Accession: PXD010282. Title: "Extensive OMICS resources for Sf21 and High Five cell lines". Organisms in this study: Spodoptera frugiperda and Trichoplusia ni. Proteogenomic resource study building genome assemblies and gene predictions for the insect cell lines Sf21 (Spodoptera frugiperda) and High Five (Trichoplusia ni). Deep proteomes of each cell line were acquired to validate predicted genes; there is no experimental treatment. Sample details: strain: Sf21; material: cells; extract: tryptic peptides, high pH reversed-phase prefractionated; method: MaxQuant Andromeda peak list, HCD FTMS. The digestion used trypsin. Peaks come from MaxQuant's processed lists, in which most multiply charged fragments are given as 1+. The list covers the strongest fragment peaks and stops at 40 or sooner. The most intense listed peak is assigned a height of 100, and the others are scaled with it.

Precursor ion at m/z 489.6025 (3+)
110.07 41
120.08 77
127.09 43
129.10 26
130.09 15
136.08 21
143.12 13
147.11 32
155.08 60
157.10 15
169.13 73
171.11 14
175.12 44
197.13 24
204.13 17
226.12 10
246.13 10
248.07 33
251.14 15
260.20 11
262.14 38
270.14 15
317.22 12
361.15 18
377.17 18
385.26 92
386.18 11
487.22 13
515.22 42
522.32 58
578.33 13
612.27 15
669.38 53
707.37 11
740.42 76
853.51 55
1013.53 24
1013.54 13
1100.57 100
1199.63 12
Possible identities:
1) IGPVSC(cam)LAFHPLR [very strong, 99%]
Mods: carbamidomethylation on C6; Elemental formula: C67H107N19O16S; Mass error: -0.5 ppm; Intensity explained: 71%; Cleavages seen: 10 of 12; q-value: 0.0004; Order not shown by the fragments: I1-G2, P11-L12
Peak assignments:
- immonium H, 110.07
- immonium F, 120.08
- int(GP-CO), 127.09
- a2, 143.12
- int(GP), 155.08
- int(PV-CO), 169.13
- b2, 171.11
- y1, 175.12
- int(PV), 197.13
- int(SC(cam)), 248.07
- int(SC(cam)L), 361.15
- y3, 385.26
- y4, 522.32
- y5, 669.38
- y6, 740.42
- y7, 853.51
- y8, 1013.53
- y9, 1100.57
- y10, 1199.63